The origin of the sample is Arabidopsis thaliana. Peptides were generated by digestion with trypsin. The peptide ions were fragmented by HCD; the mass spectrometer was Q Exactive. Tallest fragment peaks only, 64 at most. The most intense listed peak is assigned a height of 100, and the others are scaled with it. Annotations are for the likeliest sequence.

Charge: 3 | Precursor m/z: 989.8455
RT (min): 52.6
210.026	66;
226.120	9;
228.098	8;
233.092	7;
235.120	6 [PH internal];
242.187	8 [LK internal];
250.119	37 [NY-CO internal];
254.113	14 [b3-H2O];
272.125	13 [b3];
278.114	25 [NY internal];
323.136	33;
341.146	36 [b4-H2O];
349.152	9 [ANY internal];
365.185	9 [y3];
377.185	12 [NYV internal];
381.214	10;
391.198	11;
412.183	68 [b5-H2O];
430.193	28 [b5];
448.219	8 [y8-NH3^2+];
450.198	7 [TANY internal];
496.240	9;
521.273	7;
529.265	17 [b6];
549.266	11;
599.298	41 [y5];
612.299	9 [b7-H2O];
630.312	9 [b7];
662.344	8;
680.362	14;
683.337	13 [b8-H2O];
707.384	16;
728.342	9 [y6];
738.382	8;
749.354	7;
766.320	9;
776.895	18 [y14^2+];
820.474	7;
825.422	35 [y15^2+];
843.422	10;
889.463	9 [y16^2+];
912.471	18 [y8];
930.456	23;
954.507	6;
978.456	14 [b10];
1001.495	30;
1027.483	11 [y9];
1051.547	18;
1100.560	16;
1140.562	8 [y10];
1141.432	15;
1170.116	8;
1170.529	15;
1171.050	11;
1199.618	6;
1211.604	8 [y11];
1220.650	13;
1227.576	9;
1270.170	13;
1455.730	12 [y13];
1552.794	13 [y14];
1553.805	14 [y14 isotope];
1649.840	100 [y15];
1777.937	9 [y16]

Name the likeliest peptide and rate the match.
[+42.0106]-AASSAVTANYVLKPPPFALDALEPHMSK [99%]

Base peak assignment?
The peak at m/z 1649.840 is assigned to y15, which represents the last 15 residues (PPPFALDALEPHMSK), charge 1+.